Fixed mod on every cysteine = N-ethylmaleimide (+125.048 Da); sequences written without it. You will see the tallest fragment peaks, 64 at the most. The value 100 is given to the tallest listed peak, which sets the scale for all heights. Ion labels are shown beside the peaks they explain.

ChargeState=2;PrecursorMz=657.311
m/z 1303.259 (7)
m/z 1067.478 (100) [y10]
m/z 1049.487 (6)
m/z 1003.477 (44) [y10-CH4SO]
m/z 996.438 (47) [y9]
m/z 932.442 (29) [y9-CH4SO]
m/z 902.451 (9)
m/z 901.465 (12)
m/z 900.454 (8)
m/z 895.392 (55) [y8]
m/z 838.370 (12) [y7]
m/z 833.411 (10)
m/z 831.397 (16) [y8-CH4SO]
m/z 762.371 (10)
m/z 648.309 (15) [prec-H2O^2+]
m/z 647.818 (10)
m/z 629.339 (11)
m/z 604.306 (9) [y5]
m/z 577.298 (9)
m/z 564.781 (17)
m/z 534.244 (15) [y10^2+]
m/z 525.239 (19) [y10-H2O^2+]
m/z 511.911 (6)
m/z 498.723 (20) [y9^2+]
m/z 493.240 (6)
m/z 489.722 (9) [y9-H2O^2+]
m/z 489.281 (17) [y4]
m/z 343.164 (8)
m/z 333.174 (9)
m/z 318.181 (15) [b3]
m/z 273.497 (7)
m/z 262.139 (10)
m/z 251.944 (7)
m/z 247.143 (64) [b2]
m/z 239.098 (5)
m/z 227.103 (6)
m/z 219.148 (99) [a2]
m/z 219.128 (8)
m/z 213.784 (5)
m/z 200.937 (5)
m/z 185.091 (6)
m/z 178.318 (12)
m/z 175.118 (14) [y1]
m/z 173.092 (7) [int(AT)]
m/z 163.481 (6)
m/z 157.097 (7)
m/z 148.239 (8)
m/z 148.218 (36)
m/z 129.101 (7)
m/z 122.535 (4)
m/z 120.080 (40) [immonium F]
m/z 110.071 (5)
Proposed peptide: FVATGSM[Oxidation]DNTVR - 0.99
Elemental formula: C54H88N16O20S | Calculated mass: 1312.6082 Da | Intensity explained: 70% | Bonds covered: 7 of 11 | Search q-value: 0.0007 | Neutral mass: 1312.607 Da

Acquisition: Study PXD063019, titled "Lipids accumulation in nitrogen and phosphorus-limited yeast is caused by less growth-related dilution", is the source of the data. Species listed for the study: Yarrowia lipolytica and Rhodotorula toruloides. Recorded for this sample: strain: IFO0880; material: cells; method: label-free data-dependent acquisition, Orbitrap Fusion Lumos. Digest: trypsin. Fragment ions were generated by HCD.